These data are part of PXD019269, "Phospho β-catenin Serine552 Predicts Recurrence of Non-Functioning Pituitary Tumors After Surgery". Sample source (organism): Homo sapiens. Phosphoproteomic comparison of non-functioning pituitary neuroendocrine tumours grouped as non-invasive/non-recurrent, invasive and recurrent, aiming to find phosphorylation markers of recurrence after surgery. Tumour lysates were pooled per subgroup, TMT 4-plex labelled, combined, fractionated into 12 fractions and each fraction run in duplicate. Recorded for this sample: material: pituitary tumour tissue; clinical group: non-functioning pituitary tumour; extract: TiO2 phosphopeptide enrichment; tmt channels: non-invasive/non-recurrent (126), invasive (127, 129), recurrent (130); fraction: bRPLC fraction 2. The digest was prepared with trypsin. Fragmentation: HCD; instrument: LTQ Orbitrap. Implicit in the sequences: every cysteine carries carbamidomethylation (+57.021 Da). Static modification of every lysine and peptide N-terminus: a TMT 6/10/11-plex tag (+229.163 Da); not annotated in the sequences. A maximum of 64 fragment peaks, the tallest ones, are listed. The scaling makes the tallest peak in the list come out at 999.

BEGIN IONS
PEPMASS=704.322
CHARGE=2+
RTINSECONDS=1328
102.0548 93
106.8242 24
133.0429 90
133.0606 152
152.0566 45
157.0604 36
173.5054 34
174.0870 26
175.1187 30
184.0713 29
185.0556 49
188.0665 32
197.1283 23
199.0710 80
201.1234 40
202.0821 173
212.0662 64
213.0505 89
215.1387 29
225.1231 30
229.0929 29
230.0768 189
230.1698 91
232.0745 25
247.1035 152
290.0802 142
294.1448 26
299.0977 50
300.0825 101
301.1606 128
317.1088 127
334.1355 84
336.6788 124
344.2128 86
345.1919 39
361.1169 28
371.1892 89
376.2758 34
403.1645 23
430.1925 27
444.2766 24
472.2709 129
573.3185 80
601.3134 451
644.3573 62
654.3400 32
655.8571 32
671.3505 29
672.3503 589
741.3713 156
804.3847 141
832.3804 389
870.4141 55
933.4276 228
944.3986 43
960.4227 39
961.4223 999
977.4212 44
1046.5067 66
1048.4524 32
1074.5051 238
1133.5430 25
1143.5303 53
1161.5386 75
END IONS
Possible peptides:
- NQEACELSNN (prob. 0.99)
Mods: only the fixed ones | Intensity explained: 77% | Bond coverage: 9 of 9 | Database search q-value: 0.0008 | Measured neutral mass: 1406.629 Da
Ions assigned: y1 (133.0606), y2 (247.1035), y3 (334.1355), b1 (344.2128), b2 (472.2709), b3 (601.3134), b4 (672.3503), b5 (832.3804), b6 (961.4223), b7 (1074.5051), b8 (1161.5386), y2-H2O (229.0929), y2-NH3 (230.0768), y3-NH3 (317.1088), y4-NH3 (430.1925), b4-H2O (654.3400), b6-NH3 (944.3986), b8-H2O (1143.5303), a2 (444.2766), a3 (573.3185), a4 (644.3573), a5 (804.3847), a6 (933.4276), a7 (1046.5067), a8 (1133.5430), internal SN-CO (174.0870), internal SN-H2O (184.0713), internal LS (201.1234), internal SN (202.0821), internal AC (232.0745), internal CE (290.0802), internal EAC (361.1169), internal CEL (403.1645), imm E (102.0548), imm C(cam) (133.0429), cleaved tag (230.1698)